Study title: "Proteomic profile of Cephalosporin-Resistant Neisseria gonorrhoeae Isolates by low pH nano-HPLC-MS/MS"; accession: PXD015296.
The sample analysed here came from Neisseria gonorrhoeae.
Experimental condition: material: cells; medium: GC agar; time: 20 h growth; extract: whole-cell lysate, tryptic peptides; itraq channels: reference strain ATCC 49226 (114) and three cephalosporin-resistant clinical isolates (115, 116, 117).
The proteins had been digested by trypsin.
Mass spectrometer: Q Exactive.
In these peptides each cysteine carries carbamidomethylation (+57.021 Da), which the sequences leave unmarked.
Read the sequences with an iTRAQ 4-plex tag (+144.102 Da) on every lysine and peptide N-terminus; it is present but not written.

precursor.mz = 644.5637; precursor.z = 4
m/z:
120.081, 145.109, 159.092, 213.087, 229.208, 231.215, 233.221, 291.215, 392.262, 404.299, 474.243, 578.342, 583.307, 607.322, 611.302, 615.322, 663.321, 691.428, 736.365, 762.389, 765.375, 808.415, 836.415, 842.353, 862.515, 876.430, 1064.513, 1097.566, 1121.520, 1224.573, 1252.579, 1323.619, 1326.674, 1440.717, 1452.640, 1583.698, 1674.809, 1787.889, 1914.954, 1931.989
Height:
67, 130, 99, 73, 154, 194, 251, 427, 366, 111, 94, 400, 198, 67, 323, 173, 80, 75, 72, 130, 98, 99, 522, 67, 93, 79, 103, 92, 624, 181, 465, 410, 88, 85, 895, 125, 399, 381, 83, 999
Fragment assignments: y1 291.215, y2 392.262, y3 578.342, y4 691.428, b4 474.243, b5 611.302, b7 765.375, b8 836.415, b10 1064.513, b11 1121.520, b12 1252.579, b13 1323.619, b14 1452.640, b15 1583.698, a5 583.307, a8 808.415, a12 1224.573, imm(W) 159.092, whole tag 145.109
Ranking:
- ANSGHPGAPMGMAEMAETLWTK: 99%
Molecular formula: C105[13C]6H175N29[15N]2O33S3
Monoisotopic mass: 2574.2273 Da
Error: -0.6 ppm
Bonds covered: 14 of 21
Precursor neutral mass: 2574.226 Da